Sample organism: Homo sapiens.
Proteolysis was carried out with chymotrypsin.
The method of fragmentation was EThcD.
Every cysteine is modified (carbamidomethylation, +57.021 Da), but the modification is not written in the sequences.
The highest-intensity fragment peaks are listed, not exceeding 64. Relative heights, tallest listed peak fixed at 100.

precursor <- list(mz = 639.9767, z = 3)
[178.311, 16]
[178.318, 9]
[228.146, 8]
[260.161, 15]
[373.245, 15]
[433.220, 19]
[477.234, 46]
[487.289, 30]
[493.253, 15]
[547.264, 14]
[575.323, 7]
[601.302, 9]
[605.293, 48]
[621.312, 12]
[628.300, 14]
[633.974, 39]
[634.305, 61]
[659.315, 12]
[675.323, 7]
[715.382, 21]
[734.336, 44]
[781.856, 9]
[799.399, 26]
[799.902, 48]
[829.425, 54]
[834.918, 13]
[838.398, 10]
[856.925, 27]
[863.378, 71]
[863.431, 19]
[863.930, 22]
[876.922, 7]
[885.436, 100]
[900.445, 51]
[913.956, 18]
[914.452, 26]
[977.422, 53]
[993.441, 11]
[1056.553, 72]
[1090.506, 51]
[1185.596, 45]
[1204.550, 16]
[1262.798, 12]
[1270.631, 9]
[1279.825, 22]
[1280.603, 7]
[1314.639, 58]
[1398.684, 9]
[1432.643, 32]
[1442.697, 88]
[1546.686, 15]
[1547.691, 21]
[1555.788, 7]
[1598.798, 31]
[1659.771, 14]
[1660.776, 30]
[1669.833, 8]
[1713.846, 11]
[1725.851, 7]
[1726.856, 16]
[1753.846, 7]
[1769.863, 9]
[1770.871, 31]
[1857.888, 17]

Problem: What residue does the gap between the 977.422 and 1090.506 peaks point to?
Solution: The step is 113.084; leucine or isoleucine (L/I) has residue mass 113.084 and matches it.

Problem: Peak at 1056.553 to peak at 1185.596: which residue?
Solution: It works out to 129.043, which fits glutamate (E) (residue mass 129.043).

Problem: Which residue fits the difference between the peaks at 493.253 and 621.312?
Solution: The peaks are 128.059 apart, matching glutamine (Q) with residue mass 128.059.

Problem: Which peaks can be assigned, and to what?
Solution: 493.253 [y_4]; 621.312 [y_5]; 993.441 [y_8]; 659.315 [y_11(2+)]; 781.856 [y_13(2+)]; 838.398 [y_14(2+)]; 477.234 [z_4]; 605.293 [z_5]; 734.336 [z_6]; 863.378 [z_7]; 977.422 [z_8]; 1090.506 [z_9]; 1204.550 [z_10]; 1432.643 [z_12]; 1546.686 [z_13]; 1659.771 [z_14]; 601.302 [b_5]; 876.922 [b_15(2+)]; 260.161 [c_2]; 373.245 [c_3]; 487.289 [c_4]; 715.382 [c_6]; 829.425 [c_7]; 1056.553 [c_9]; 1185.596 [c_10]; 1314.639 [c_11]; 1442.697 [c_12]; 1598.798 [c_13]; 799.902 [c_13(2+)]; 856.925 [c_14(2+)]; 1769.863 [c_15]; 885.436 [c_15(2+)]; 1770.871 [y_15-H2O]; 1547.691 [z_13+H]; 1660.776 [z_14+H]; 633.974 [precursor-H2O(3+)]; 634.305 [precursor-NH3(3+)]

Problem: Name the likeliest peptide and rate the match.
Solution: {"EILNMPNLNEEQRNGF": "99%"}

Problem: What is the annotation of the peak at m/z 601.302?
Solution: The peak at m/z 601.302 is assigned to b_5, which represents the first 5 residues (EILNM), charge 1+.

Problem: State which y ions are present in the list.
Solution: y4, y5, y8, y11, y13 and y14.

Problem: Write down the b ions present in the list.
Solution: b5 and b15.